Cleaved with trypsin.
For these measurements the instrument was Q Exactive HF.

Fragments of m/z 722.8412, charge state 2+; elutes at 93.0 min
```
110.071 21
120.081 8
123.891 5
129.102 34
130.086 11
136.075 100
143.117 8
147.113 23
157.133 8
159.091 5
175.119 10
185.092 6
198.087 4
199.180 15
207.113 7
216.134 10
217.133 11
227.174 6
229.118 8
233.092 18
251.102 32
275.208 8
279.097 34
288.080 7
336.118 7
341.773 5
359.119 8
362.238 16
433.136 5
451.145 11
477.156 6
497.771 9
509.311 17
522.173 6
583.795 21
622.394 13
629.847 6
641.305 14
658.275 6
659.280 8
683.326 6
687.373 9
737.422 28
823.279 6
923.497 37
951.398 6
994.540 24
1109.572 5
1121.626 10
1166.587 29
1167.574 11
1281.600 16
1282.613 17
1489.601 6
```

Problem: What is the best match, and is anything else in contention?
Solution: YDGDAWDIFSKK
Confidence: 99%

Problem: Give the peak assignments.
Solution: [(136.08, "imm Y"), (923.50, "y7"), (129.10, "y1-H2O"), (279.10, "b2"), (251.10, "a2"), (1166.59, "y10"), (737.42, "y6"), (994.54, "y8"), (147.11, "y1"), (583.80, "y10++"), (1282.61, "y11 M+1"), (509.31, "y4"), (362.24, "y3"), (1281.60, "y11"), (641.31, "y11++"), (622.39, "y5"), (451.15, "b4"), (130.09, "y1-NH3"), (216.13, "int SK"), (497.77, "y8++"), (120.08, "imm F"), (275.21, "y2"), (359.12, "int DGDA"), (229.12, "int DI"), (336.12, "b3"), (288.08, "int DGD"), (823.28, "b7"), (522.17, "b5"), (159.09, "imm W"), (1109.57, "y9"), (433.14, "b4-H2O")]